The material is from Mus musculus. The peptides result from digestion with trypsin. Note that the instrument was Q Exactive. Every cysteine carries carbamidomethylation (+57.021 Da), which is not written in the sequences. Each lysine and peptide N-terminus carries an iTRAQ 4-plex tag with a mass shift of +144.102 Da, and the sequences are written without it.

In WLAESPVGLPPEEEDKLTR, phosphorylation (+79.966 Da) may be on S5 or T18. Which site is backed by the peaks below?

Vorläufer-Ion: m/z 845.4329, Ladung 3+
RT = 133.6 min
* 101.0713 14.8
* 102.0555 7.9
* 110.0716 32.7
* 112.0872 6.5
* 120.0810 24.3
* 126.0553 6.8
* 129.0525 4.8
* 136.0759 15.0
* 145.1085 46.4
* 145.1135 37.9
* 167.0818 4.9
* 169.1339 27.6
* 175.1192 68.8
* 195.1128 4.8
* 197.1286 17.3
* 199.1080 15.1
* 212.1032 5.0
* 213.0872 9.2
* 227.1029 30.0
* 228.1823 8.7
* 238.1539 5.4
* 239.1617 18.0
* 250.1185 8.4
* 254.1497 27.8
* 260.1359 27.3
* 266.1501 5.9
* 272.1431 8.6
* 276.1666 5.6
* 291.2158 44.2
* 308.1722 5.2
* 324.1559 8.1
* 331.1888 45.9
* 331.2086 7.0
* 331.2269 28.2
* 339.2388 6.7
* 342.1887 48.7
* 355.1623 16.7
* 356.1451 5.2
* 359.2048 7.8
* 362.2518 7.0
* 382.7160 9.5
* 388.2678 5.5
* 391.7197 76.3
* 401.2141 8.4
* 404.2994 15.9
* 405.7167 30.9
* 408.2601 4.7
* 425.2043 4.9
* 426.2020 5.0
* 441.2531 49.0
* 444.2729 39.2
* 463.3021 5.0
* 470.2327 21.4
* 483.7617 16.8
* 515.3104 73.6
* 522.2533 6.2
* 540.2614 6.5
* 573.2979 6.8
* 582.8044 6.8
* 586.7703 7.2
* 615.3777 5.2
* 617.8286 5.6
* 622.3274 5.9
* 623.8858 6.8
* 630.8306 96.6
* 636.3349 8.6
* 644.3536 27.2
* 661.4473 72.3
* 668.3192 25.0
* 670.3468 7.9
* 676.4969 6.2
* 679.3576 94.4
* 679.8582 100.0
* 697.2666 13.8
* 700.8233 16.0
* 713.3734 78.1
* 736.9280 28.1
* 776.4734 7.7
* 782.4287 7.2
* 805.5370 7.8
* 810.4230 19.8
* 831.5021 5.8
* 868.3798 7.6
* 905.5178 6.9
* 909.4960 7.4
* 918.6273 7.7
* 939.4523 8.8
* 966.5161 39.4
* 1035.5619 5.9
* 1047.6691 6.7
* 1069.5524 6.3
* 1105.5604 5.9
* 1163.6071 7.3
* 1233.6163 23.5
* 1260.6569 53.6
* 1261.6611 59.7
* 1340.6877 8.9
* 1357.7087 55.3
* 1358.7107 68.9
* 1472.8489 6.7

The site is S5, that is, WLAES[+79.9663]PVGLPPEEEDKLTR. Putting the modification on S5 matches y9^2 at 630.8306, y4 at 661.4473 and y10^2 at 679.3576; putting it on T18 does not.

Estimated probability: 0.99
Assigned peaks: y10^2 isotope (679.8582), y9^2 (630.8306), y10^2 (679.3576), b5-H3PO4 (713.3734), b3 (515.3104), y4 (661.4473), y10 isotope (1358.7107), y1 (175.1192), y9 isotope (1261.6611), y10 (1357.7087), y9 (1260.6569), cleaved tag (145.1085), b1 (331.1888), b8-H3PO4 (966.5161), b2 (444.2729), y4^2 (331.2269), internal-PVG (254.1497), b4 (644.3536), b6-H3PO4 (810.4230), internal-PPEEED (697.2666), y10-NH3 (1340.6877), internal-PPE (324.1559), imm(E) (102.0555), y10-H2O^2 (670.3468), y5 (776.4734), b7-H3PO4 (909.4960), y8 (1163.6071), y6 (905.5178), y8-H2O^2 (573.2979), imm(R-NH3) (112.0872), y2 (276.1666), internal-PEE (356.1451)